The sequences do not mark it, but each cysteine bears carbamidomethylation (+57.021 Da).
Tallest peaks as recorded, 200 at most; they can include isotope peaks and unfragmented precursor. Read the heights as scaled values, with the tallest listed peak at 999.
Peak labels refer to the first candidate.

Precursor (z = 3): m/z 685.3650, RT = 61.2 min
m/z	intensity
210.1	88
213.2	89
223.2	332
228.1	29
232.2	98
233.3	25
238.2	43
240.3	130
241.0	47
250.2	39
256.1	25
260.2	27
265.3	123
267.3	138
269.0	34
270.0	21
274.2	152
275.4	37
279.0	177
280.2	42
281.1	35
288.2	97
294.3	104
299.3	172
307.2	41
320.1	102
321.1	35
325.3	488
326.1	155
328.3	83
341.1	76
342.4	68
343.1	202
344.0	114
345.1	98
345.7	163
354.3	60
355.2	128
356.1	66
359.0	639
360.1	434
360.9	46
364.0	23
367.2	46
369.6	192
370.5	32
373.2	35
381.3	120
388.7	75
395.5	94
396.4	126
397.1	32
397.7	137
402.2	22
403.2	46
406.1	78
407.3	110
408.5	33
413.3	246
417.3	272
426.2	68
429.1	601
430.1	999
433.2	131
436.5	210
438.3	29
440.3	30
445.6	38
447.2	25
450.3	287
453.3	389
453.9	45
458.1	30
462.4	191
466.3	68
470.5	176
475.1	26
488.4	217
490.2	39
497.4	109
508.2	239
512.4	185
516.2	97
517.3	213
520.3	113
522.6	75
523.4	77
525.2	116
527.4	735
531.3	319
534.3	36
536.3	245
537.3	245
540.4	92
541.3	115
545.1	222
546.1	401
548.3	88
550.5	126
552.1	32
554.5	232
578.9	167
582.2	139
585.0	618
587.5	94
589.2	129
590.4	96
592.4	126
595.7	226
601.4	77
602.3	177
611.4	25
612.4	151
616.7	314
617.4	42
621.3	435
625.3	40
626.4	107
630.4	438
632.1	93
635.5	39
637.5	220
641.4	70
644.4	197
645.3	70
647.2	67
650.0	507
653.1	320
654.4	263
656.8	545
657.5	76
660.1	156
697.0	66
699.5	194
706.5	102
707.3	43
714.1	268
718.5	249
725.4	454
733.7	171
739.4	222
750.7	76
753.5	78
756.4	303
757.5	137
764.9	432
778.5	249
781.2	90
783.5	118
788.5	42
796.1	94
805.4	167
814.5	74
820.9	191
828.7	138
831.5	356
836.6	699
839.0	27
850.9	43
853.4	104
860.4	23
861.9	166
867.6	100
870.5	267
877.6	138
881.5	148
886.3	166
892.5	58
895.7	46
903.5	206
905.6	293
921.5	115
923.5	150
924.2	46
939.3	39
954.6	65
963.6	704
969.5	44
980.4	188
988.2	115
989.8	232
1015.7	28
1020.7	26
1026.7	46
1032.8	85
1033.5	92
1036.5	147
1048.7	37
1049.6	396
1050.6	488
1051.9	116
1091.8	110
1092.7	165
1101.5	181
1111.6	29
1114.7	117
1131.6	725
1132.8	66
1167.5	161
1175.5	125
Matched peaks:
y3: 359.0
y4: 430.1
y5: 527.4
y7: 725.4
y9: 923.5
y11++: 546.1
y13++: 630.4
b9: 892.5
b10: 963.6
b11++: 531.3
b12: 1131.6
b16++: 764.9
b12 iso1: 1132.8
Shortlist:
1. GPGWVNLAPAPAPTPTPASPR, probability 0.99
Molecular formula: C94H144N26O26; Theoretical neutral mass: 2053.0745 Da; Mass error: -0.7 ppm; Intensity explained: 19%; Observed mass: 2053.073 Da; Residues whose order the peaks leave open: G1-A8, P13-T14, P15-T16, S19-R21

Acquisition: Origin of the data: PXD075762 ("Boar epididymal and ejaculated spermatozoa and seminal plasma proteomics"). The sample under study is from Sus scrofa domesticus. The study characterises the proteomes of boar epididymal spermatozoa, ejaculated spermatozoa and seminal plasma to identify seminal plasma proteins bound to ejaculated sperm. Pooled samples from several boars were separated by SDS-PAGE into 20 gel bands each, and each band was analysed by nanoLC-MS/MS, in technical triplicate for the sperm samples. Enzyme: trypsin. Instrument = LTQ Orbitrap Velos; fragmentation = CID. Expect fragment mass errors of up to 0.5 m/z.